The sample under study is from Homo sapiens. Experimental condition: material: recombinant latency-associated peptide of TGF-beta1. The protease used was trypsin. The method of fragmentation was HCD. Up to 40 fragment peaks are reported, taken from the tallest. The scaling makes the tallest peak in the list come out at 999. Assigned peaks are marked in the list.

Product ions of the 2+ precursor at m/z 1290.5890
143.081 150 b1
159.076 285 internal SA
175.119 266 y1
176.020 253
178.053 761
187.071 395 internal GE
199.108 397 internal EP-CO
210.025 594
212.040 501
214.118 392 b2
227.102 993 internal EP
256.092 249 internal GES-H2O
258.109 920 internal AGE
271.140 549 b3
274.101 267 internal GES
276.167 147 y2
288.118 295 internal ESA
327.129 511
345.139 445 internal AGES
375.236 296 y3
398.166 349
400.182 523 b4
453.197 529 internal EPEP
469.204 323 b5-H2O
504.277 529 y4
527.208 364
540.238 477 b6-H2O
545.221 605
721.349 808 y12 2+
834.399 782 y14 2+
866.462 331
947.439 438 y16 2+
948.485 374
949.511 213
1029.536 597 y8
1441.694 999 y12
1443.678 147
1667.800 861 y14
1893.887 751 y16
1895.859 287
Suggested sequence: (carb)-VAGESAEPEPEPEADYYAKEVTR, probability 0.99
Mods: carbamylation on the N-terminus
Calculated mass: 2579.1664 Da
Explained intensity: 72%
Bond coverage: 12 of 22
Protein match: Transforming growth factor beta-1 proprotein (TGFB1, P01137)
Residues: 88-110
Taxon: Homo sapiens
Observed mass: 2579.163 Da
Stretches of unproven order: S5-E7, P8-E9, P10-E11, P12-D15, Y16-K19